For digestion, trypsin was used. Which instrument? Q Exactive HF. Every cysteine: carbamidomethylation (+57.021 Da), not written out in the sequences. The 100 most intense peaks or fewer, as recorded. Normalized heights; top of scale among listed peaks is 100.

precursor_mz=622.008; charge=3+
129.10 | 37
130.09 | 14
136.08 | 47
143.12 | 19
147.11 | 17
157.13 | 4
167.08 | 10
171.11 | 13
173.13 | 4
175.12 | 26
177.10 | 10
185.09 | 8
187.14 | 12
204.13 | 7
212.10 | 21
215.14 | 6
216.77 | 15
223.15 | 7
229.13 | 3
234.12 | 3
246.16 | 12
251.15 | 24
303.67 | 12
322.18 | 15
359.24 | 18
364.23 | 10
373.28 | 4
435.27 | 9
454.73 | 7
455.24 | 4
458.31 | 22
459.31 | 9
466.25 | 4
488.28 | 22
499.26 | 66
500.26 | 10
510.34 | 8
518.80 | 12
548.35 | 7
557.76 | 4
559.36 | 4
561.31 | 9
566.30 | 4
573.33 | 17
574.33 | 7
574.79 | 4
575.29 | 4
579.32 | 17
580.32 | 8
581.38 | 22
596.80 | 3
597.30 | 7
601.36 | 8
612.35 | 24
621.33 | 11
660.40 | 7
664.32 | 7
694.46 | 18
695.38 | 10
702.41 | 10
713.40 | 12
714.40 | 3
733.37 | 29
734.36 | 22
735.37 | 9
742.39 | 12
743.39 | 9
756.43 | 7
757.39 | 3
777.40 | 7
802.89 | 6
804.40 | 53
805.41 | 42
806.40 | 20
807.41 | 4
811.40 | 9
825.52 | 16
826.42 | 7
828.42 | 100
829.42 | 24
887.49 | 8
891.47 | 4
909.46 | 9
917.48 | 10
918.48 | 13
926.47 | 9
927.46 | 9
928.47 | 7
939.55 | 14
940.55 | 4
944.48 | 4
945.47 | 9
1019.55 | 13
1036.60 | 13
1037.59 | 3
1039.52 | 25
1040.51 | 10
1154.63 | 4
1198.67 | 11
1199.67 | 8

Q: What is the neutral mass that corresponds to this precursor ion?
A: 1863.002 Da [(m/z − 1.00728) × 3].

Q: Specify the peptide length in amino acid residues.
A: It contains 16 residues.

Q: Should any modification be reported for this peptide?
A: No, nothing to report.

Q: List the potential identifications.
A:
1. RINDLTDPNMLAHLLK [high, 99%]

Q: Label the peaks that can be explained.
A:
147.11	y1
373.28	y3
187.14	y3^2
510.34	y4
581.38	y5
694.46	y6
825.52	y7
939.55	y8
1036.60	y9
518.80	y9^2
499.26	b4
612.35	b5
713.40	b6
828.42	b7
1039.52	b9
129.10	y1-18
130.09	y1-17
695.38	b6-18
811.40	b7-17
454.73	b8-17^2
364.23	int HLL
435.27	int LAHL
455.24	b8-17^2 M+1
500.26	b4 M+1
714.40	b6 M+1
829.42	b7 M+1
940.55	y8 M+1

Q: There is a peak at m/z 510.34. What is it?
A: The signal at m/z 510.34 is annotated y4: the last 4 residues (HLLK), charge 1+.